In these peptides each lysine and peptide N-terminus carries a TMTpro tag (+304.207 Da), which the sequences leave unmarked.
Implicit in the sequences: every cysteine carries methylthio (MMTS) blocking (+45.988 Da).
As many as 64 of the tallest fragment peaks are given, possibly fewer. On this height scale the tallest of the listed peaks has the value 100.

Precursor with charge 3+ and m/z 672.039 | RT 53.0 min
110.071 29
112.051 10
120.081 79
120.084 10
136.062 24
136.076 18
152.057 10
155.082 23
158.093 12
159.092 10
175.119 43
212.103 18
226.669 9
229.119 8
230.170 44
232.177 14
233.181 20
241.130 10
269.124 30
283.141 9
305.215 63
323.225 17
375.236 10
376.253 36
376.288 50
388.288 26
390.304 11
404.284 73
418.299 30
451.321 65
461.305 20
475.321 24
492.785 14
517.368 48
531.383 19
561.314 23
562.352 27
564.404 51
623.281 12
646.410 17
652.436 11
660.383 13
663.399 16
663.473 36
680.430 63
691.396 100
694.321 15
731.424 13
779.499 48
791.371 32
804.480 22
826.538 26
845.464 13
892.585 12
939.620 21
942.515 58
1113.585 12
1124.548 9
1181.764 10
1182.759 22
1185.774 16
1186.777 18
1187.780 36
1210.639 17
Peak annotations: 158.093 y1-17; 159.092 imm. W; 175.119 y1; 269.124 int. PGN; 283.141 int. PNA; 305.215 intact tag; 375.236 y3; 376.253 b1; 475.321 b2; 561.314 y4; 562.352 b3; 660.383 y5; 663.399 a4; 691.396 b4; 731.424 y6; 804.480 b5; 845.464 y7; 942.515 y8; 1113.585 y10; 1210.639 y11
Possible identities:
  AVSELPGNPNAVWTVR	very high
Elemental formula: C84[13C]7H145N23[15N]2O26
Calculated mass: 2013.0968 Da
Explained intensity: 32%
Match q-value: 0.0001
Protein match: Splicing factor 3B subunit 3 (SF3B3, Q15393)
Position in protein: 448-463
Measured neutral mass: 2013.095 Da
Order not fixed by the main ion series: G7-N8, T14-V15

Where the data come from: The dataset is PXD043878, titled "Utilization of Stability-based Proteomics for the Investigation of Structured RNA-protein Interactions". Origin (species): Homo sapiens. Conditions of this sample: strain: LNCaP; material: nuclear lysate. Digestion: trypsin. Recorded with HCD fragmentation (instrument: Orbitrap Exploris 480).